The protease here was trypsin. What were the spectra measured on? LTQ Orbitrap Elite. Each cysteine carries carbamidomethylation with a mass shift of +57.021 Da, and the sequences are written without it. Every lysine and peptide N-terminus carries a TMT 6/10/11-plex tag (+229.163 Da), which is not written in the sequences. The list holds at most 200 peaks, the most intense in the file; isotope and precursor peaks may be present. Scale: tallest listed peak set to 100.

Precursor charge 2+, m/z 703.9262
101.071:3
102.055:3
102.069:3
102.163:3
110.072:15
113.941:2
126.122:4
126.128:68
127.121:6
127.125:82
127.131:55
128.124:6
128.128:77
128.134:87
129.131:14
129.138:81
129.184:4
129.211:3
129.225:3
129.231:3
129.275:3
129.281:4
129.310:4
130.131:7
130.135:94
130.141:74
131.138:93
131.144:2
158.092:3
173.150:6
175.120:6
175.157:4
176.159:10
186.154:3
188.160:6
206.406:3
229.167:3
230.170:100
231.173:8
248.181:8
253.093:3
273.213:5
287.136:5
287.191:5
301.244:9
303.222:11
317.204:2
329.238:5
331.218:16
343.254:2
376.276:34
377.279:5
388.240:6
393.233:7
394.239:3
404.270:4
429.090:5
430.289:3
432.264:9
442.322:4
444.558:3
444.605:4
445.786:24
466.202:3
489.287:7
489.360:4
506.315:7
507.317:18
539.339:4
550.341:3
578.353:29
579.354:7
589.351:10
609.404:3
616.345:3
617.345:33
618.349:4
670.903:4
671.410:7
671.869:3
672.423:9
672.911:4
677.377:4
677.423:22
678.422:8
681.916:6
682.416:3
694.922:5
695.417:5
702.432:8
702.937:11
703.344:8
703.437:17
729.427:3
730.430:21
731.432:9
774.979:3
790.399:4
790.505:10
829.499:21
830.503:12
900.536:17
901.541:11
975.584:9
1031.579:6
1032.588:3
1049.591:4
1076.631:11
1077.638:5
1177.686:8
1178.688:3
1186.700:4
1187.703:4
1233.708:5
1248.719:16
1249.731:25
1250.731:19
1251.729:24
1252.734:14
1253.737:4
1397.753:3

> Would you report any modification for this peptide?
No modifications to list.

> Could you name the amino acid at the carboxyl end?
Lysine, written K.

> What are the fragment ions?
376.276: y1+; 507.317: y2+; 578.353: y3+; 677.423: y4+; 790.505: y5+; 975.584: y7+; 1076.631: y8+; 331.218: b1+; 432.264: b2+; 489.287: b3+; 617.345: b4+; 730.430: b5+; 829.499: b6+; 900.536: b7+; 1031.579: b8+; 303.222: a1+; 404.270: a2+; 589.351: a4+; 702.432: a5+; 694.922: precursor-H2O++; 287.136: TGQ internal; 101.071: imm. Q; 230.170: tag ion; 126.122: reporter; 126.128: reporter; 127.121: reporter; 127.125: reporter; 127.131: reporter; 128.124: reporter; 128.128: reporter; 128.134: reporter; 129.131: reporter; 129.138: reporter; 130.131: reporter; 130.135: reporter; 130.141: reporter; 131.138: reporter; 131.144: reporter; 231.173: tag ion M+1; 377.279: y1+ M+1; 579.354: y3+ M+1; 618.349: b4+ M+1; 678.422: y4+ M+1; 731.432: b5+ M+1; 830.503: b6+ M+1; 901.541: b7+ M+1; 1032.588: b8+ M+1; 1077.638: y8+ M+1

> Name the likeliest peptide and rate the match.
TTGQIVAMK 99%

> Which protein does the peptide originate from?
Cyclin-dependent kinase 1 (Cdk1, P39951), residues 25 to 33.

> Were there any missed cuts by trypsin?
The peptide contains none.